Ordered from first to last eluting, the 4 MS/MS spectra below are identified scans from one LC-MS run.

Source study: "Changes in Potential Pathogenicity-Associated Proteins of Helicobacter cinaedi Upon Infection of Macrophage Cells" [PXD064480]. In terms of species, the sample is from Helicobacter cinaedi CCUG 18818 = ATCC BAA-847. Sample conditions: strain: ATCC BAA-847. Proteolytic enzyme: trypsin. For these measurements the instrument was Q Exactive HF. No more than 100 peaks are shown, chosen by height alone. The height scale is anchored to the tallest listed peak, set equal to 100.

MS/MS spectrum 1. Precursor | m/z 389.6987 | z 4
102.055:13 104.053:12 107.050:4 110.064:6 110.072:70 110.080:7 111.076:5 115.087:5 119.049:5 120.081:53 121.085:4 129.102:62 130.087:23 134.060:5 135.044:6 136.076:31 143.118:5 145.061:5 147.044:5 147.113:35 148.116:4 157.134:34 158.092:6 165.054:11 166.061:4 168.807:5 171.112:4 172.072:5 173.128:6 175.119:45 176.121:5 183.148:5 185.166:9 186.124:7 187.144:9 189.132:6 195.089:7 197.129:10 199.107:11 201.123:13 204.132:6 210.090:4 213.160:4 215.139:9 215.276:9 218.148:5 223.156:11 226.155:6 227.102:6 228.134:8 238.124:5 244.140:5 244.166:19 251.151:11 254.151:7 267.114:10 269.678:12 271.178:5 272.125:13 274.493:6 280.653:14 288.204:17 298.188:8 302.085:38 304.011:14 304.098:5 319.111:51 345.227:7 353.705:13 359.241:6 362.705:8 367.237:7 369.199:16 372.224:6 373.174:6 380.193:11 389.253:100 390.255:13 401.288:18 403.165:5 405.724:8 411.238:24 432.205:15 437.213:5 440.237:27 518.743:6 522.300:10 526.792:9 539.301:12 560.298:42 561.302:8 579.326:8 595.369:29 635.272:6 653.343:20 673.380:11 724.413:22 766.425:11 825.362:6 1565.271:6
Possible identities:
1) AIDGM[Oxidation]LEHLPC[Carbamidomethyl]RK	very likely, 90%
Modified residues: oxidation on M5 and carbamidomethylation on C11
Precursor mass error: +0.7 ppm
Share of listed intensity explained: 26%
Protein: Glucose-6-phosphate isomerase (pgi, A0AAI8MNU8)
Residues the ladder does not order: A1-M5, L6-E7, P10-R12
Labelled peaks: 102.055 -> E immonium; 104.053 -> M immonium; 110.072 -> H immonium; 111.076 -> H immonium iso1; 129.102 -> y1-18; 130.087 -> y1-17; 147.113 -> y1; 148.116 -> y1 iso1; 157.134 -> a2; 280.653 -> y4^2; 380.193 -> LEH internal; 405.724 -> y6^2; 526.792 -> y8^2; 560.298 -> y4; 561.302 -> y4 iso1; 673.380 -> y5

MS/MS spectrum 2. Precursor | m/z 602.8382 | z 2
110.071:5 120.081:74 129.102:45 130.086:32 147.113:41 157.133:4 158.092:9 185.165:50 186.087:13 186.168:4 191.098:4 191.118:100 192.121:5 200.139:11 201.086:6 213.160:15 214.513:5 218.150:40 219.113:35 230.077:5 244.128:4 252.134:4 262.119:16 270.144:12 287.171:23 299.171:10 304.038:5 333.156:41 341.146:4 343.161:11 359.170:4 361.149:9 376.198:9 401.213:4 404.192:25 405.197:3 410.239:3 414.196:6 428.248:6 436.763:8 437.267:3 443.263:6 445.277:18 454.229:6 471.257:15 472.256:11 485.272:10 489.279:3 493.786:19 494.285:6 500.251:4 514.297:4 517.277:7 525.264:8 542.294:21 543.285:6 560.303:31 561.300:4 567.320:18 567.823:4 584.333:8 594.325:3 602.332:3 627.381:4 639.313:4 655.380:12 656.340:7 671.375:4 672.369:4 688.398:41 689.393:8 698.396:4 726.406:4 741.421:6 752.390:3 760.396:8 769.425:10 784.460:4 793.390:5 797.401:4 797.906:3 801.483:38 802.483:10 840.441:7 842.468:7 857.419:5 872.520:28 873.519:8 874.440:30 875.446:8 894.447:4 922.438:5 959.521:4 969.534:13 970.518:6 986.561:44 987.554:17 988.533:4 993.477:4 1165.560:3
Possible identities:
1) AFNALKDNIAK	near certain, 99%
Modified residues: none
Precursor mass error: +0.6 ppm
Share of listed intensity explained: 72%
Protein: Membrane-bound hydrogenase 1 large subunit (hyaB, A0AAI8QGT9)
Residues the ladder does not order: none
Labelled peaks: 120.081 -> F immonium; 129.102 -> y1-18; 130.086 -> y1-17; 147.113 -> y1; 158.092 -> NA-28 internal; 186.087 -> NA internal; 191.118 -> a2; 192.121 -> a2 iso1; 200.139 -> y2-18; 218.150 -> y2; 219.113 -> b2; 230.077 -> DN internal; 244.128 -> KD internal; 262.119 -> FN internal; 299.171 -> NAL internal; 333.156 -> b3; 343.161 -> DNI internal; 376.198 -> a4; 404.192 -> b4; 405.197 -> b4 iso1; 414.196 -> DNIA internal; 428.248 -> y4-17; 436.763 -> y8^2; 437.267 -> y8^2 iso1; 445.277 -> y4; 471.257 -> LKDN internal; 485.272 -> y9-17^2; 489.279 -> a5; 493.786 -> y9^2; 494.285 -> y9^2 iso1; 500.251 -> b5-17; 517.277 -> b5; 542.294 -> y5-18; 560.303 -> y5; 567.320 -> y10^2; 567.823 -> y10^2 iso1; 594.325 -> prec-17^2; 671.375 -> y6-17; 688.398 -> y6; 760.396 -> b7; 784.460 -> y7-17; 801.483 -> y7; 802.483 -> y7 iso1; 857.419 -> b8-17; 872.520 -> y8; 873.519 -> y8 iso1; 874.440 -> b8; 875.446 -> b8 iso1; 986.561 -> y9

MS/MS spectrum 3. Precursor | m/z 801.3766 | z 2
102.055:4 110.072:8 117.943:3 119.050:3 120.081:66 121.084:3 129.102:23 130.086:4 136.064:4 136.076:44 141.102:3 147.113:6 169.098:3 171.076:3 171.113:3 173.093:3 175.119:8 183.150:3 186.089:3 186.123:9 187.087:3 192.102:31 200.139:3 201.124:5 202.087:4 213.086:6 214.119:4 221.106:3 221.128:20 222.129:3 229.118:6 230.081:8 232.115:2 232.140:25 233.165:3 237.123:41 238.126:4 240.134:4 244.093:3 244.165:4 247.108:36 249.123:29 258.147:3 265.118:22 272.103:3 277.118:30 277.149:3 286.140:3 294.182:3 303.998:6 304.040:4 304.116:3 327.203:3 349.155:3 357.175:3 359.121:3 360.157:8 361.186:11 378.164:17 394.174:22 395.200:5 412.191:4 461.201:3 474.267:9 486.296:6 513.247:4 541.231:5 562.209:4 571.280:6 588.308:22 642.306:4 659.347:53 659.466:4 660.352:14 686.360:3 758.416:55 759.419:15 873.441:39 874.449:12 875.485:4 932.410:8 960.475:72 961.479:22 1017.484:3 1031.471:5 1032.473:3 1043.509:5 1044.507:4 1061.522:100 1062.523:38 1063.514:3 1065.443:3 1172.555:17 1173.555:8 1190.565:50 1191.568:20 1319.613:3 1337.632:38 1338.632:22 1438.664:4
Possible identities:
1) YTFETSDVANLEGR	near certain, 99%
Modified residues: none
Precursor mass error: +1.1 ppm
Share of listed intensity explained: 80%
Residues the ladder does not order: Y1-T2
Labelled peaks: 102.055 -> E immonium; 120.081 -> F immonium; 121.084 -> F immonium iso1; 136.076 -> Y immonium; 171.113 -> VA internal; 175.119 -> y1; 186.089 -> AN internal; 221.128 -> TF-28 internal; 232.140 -> y2; 237.123 -> a2; 238.126 -> a2 iso1; 247.108 -> b2-18; 249.123 -> TF internal; 265.118 -> b2; 277.118 -> FE internal; 286.140 -> DVA internal; 304.116 -> TSD internal; 357.175 -> NLE internal; 360.157 -> TFE-18 internal; 361.186 -> y3; 378.164 -> TFE internal; 394.174 -> b3-18; 412.191 -> b3; 474.267 -> y4; 541.231 -> b4; 571.280 -> y5-17; 588.308 -> y5; 659.347 -> y6; 660.352 -> y6 iso1; 758.416 -> y7; 759.419 -> y7 iso1; 873.441 -> y8; 874.449 -> y8 iso1; 960.475 -> y9; 961.479 -> y9 iso1; 1043.509 -> y10-18; 1044.507 -> y10-18 iso1; 1061.522 -> y10; 1062.523 -> y10 iso1; 1172.555 -> y11-18; 1173.555 -> y11-18 iso1; 1190.565 -> y11; 1191.568 -> y11 iso1; 1319.613 -> y12-18; 1337.632 -> y12; 1338.632 -> y12 iso1

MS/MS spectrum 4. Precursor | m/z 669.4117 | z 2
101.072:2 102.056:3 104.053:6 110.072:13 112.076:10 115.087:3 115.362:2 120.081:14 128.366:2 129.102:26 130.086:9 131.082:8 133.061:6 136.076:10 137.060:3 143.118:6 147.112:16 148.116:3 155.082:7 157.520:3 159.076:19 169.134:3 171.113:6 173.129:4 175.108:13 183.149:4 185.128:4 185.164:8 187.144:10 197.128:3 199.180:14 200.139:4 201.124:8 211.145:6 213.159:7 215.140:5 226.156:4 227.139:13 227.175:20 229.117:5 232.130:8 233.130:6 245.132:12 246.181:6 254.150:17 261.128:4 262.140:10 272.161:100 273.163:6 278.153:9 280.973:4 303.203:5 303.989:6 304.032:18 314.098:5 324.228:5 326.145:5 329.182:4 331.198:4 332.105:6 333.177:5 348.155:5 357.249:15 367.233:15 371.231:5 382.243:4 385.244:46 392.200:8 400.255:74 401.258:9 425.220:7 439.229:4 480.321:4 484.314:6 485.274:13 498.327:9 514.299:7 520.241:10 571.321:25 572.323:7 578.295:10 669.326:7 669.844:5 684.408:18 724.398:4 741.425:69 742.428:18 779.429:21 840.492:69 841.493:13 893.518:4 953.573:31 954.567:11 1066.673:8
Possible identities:
1) SALLIVGLGNPGVK	near certain, 99%
Modified residues: none
Precursor mass error: +0.8 ppm
Share of listed intensity explained: 66%
Protein: Peptidyl-tRNA hydrolase (pth, A0AAI8MMN2)
Residues the ladder does not order: S1-A2
Labelled peaks: 129.102 -> y1-18; 130.086 -> y1-17; 131.082 -> a2; 143.118 -> GL-28 internal; 147.112 -> y1; 148.116 -> y1 iso1; 155.082 -> PG internal; 159.076 -> b2; 171.113 -> GL internal; 185.128 -> AL internal; 185.164 -> IV-28 internal; 199.180 -> LL-28 internal; 213.159 -> IV internal; 227.175 -> LL internal; 246.181 -> y2; 254.150 -> b3-18; 272.161 -> b3; 273.163 -> b3 iso1; 303.203 -> y3; 326.145 -> GNPG internal; 357.249 -> a4; 367.233 -> b4-18; 382.243 -> y4-18; 385.244 -> b4; 400.255 -> y4; 401.258 -> y4 iso1; 480.321 -> b5-18; 498.327 -> b5; 514.299 -> y5; 571.321 -> y6; 572.323 -> y6 iso1; 684.408 -> y7; 724.398 -> y8-17; 741.425 -> y8; 742.428 -> y8 iso1; 840.492 -> y9; 841.493 -> y9 iso1; 953.573 -> y10; 1066.673 -> y11